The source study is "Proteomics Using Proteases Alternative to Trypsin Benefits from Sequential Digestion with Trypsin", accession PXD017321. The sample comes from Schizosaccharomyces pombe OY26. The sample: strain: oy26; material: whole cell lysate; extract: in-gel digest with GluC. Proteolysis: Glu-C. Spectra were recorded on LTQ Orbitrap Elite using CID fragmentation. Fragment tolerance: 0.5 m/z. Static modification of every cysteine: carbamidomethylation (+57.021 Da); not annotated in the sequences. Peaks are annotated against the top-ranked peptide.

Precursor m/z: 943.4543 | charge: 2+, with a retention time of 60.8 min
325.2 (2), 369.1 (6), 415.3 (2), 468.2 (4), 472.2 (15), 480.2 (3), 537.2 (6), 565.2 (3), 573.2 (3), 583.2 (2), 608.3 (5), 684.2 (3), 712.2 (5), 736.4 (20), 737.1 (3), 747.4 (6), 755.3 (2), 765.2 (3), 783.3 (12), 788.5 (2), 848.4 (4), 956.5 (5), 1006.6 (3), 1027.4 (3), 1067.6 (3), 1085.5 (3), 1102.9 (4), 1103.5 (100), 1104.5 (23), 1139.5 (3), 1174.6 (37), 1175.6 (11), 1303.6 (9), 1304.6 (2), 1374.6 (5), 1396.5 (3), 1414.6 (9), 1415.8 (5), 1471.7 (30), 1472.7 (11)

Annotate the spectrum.
415.3 (b4), 468.2 (y9(2+)), 472.2 (y4), 565.2 (b6-H2O), 573.2 (y5), 583.2 (b6), 684.2 (a7), 712.2 (b7), 736.4 (y15(2+)), 747.4 (y7), 755.3 (a8), 765.2 (b8-H2O), 783.3 (b8), 848.4 (y8), 1085.5 (y11-H2O), 1103.5 (y11), 1104.5 (y11 iso1), 1139.5 (b12), 1174.6 (y12), 1175.6 (y12 iso1), 1303.6 (y13), 1304.6 (y13 iso1), 1374.6 (y14), 1396.5 (b15-H2O), 1414.6 (b15), 1415.8 (b15 iso1), 1471.7 (y15), 1472.7 (y15 iso1)

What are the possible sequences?
VADEPAEAPASTSSTPKVE
Assignment confidence: 99%
Also possible: none close

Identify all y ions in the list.
y4, y5, y7, y8, y9, y11, y12, y13, y14 and y15.